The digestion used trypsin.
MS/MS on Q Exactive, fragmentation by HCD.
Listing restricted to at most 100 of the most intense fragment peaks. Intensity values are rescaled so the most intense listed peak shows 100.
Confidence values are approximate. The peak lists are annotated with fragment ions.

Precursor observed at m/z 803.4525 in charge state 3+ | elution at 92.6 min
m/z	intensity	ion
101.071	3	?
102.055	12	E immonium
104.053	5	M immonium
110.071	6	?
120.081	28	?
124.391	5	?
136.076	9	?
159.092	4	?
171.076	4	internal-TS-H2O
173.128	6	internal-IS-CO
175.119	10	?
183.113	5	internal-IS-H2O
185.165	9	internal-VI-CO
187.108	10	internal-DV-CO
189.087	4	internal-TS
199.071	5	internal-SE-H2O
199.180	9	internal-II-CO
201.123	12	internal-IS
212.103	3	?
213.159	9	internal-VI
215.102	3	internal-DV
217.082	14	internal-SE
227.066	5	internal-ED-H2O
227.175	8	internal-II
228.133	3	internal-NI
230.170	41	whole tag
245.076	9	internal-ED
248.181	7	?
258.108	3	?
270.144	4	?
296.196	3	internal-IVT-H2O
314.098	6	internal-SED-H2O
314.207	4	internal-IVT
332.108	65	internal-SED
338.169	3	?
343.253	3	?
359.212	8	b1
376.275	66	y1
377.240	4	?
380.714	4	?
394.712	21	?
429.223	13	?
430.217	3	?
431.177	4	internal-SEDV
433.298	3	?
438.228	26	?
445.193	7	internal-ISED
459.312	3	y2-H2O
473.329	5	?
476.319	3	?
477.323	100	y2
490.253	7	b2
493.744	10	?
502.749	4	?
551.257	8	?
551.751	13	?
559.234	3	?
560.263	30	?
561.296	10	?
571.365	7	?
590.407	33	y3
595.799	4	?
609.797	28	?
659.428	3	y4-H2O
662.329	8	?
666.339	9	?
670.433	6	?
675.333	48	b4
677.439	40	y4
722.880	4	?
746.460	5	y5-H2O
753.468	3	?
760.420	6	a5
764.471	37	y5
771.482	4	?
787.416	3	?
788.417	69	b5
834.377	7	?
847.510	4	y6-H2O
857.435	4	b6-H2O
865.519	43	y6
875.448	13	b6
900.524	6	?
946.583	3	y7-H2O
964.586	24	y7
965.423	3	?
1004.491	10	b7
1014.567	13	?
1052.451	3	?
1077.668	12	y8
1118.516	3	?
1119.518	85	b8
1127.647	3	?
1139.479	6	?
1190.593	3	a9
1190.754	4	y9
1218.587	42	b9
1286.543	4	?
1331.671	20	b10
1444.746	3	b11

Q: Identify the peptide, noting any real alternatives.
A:
- (+229.16)-EMANISEDVIIVTSSLTK(+229.16) (0.99)